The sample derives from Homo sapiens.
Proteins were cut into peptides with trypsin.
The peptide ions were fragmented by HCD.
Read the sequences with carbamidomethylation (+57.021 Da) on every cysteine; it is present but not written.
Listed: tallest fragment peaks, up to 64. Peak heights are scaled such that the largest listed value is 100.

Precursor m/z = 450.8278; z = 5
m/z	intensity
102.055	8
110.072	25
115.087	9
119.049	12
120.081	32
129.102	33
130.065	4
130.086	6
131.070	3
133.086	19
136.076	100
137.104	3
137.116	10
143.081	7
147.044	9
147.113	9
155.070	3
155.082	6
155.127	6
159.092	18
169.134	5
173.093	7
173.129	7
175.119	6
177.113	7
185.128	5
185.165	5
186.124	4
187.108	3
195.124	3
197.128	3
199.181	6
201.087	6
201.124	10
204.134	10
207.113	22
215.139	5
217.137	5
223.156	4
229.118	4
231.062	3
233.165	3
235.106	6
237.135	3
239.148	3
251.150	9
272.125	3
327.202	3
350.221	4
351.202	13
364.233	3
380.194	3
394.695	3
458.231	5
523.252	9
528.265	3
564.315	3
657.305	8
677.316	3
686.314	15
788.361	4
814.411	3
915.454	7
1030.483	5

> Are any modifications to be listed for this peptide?
Yes, deamidation on N11.

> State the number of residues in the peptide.
19 amino acid residues.

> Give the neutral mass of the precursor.
2249.103 Da, calculated as (m/z − 1.00728) × 5.

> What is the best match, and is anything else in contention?
YAAELHLVHWN[Deamidated]TKYGDFGK [near certain]

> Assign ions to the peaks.
102.055 (immonium E) | 110.072 (immonium H) | 115.087 (internal AA-CO) | 120.081 (immonium F) | 129.102 (y1-H2O) | 130.086 (y1-NH3) | 136.076 (immonium Y) | 143.081 (internal AA) | 147.113 (y1) | 159.092 (immonium W) | 173.093 (internal AE-CO) | 186.124 (y2-H2O) | 187.108 (y2-NH3) | 201.087 (internal AE) | 204.134 (y2) | 207.113 (a2) | 223.156 (internal LH-CO) | 235.106 (b2) | 237.135 (internal VH) | 251.150 (internal LH) | 272.125 (internal AAE) | 350.221 (internal HLV) | 351.202 (y3) | 364.233 (internal LHL) | 380.194 (internal ELH) | 458.231 (y8++) | 523.252 (y5) | 677.316 (y11++) | 686.314 (y6) | 814.411 (y7) | 915.454 (y8) | 1030.483 (y9)

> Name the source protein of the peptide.
Carbonic anhydrase 2 (CA2, P00918), residues 114 to 132.

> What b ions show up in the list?
b2.